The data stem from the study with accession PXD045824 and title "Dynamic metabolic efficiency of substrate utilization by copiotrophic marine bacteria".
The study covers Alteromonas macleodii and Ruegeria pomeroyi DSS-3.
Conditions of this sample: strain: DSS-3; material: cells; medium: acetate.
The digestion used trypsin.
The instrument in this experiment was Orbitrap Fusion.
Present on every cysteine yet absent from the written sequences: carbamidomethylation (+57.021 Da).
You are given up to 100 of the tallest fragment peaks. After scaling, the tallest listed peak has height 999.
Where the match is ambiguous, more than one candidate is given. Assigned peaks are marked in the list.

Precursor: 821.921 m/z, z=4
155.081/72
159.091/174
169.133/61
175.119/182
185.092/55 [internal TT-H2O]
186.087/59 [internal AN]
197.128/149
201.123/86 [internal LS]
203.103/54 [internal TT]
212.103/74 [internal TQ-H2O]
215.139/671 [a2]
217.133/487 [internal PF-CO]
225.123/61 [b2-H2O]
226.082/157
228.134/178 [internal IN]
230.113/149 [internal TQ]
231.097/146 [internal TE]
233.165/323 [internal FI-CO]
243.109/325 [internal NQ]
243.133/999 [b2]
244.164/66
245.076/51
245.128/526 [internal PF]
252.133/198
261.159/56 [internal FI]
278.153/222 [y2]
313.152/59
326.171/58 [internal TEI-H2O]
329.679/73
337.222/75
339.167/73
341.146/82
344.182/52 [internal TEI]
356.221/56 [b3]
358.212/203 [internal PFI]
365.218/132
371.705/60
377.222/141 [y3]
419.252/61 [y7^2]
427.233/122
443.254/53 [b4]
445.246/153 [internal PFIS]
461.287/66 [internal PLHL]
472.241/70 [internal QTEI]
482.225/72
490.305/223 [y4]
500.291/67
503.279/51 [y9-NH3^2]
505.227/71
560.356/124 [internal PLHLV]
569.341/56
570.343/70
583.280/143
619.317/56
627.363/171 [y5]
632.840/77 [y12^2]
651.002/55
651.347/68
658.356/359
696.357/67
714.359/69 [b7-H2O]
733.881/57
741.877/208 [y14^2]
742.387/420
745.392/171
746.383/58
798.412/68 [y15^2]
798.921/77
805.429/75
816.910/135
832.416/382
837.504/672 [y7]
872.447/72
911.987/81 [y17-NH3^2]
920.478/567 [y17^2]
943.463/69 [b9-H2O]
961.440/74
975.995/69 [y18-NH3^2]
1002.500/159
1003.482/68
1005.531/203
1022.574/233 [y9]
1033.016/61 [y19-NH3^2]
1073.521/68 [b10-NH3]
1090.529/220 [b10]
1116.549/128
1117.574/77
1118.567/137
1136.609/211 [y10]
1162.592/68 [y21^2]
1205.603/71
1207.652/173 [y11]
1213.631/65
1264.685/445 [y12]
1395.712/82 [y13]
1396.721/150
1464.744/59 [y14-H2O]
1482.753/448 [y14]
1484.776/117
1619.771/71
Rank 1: IELSSTTQTEINQPFISMGANGQPLHLVMK [99%]
Molecular formula: C143H234N38O46S2; Intensity explained: 64%; Protein: Chaperone protein DnaK (dnaK, Q5LWJ6); Residues: 265-294; Precursor neutral mass: 3283.655 Da; Order not fixed by the main ion series: I1-E2, S5-T9, I11-Q13, P14-F15, G22-Q23, P24-L25, M29-K30